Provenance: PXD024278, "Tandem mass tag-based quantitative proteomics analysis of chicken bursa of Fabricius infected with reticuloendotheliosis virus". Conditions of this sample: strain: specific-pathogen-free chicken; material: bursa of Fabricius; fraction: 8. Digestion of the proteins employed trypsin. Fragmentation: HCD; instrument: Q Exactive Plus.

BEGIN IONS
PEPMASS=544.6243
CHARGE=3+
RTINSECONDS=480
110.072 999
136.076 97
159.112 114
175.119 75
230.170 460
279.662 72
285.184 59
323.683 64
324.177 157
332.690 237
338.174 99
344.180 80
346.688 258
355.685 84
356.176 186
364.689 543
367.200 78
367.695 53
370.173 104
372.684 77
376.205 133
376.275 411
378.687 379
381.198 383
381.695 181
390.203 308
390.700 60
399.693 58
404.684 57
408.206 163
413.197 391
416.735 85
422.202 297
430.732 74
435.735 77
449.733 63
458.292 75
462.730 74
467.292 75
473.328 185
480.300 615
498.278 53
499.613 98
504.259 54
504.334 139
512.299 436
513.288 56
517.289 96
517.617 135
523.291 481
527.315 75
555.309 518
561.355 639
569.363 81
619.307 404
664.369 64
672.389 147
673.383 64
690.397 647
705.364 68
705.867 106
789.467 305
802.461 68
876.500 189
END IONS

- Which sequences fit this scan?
  [TMT6plex]-M[Oxidation]AGNHSVEGQK[TMT6plex] 0.99

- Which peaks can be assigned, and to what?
  376.275 y1 | 504.334 y2 | 561.355 y3 | 690.397 y4 | 789.467 y5 | 876.500 y6 | 619.307 b4 | 378.687 b5(2+) | 422.202 b6(2+) | 672.389 y4-18 | 498.278 y7-18(2+) | 555.309 b4-64 | 370.173 b5-17(2+) | 413.197 b6-18(2+) | 462.730 b7-18(2+) | 523.291 precursor-64(3+) | 110.072 immonium H | 230.170 intact tag

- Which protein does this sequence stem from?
  AVL9 cell migration associated (AVL9, A0A8V0ZAB7), residues 283 to 293.

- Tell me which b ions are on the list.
  b4, b5 and b6.

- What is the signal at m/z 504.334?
  The identity of the m/z 504.334 peak is y2: the last 2 residues (QK), charge 1+.

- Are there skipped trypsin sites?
  None.